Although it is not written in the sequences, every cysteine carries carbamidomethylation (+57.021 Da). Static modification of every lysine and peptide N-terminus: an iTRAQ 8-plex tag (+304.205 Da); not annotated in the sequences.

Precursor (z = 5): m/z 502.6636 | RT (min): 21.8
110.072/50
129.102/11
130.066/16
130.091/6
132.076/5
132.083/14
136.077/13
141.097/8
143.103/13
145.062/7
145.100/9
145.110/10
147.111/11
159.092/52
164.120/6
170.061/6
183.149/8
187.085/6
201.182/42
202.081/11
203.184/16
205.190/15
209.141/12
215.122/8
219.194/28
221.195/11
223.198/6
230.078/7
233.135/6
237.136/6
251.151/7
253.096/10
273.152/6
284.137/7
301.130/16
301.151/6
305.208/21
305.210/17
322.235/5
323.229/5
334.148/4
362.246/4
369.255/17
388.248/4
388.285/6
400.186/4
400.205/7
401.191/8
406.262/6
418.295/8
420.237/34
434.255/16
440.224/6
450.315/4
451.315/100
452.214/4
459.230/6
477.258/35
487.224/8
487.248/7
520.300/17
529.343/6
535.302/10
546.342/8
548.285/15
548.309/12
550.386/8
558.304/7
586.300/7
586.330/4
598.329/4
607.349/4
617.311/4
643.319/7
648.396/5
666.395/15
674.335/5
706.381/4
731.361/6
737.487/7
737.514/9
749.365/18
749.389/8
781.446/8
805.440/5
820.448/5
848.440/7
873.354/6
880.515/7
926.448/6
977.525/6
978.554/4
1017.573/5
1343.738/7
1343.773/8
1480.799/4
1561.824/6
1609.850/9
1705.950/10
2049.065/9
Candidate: DGASGGVVSVYHVGPEGWK [0.90]
Molecular formula: C99[13C]14H173N29[15N]2O33
Residues the ladder does not order: S4-G6, V8-V13, G14-W18
Fragment assignments: [(451.315, "y1+"), (977.525, "y6+"), (420.237, "b1+"), (477.258, "b2+"), (548.285, "b3+"), (749.365, "b6+"), (848.440, "b7+"), (805.440, "y4-H2O+"), (598.329, "y8-H2O++"), (617.311, "b4-H2O+"), (674.335, "b5-H2O+"), (731.361, "b6-H2O+"), (520.300, "a3+"), (202.081, "int SGG"), (301.151, "int SGGV"), (487.224, "int SVYH"), (110.072, "imm H"), (136.077, "imm Y"), (159.092, "imm W"), (305.210, "whole tag")]

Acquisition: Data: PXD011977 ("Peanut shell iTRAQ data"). Material from Arachis hypogaea was analysed. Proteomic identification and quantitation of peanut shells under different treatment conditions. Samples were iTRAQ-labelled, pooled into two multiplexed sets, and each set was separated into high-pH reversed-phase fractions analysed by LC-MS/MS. Experimental condition: run type: fraction series; material: shell; extract: high-pH reversed-phase peptide fraction; itraq channels: mixed treatment conditions. Enzymatic digestion was performed using trypsin. The instrument in this experiment was TripleTOF 5600.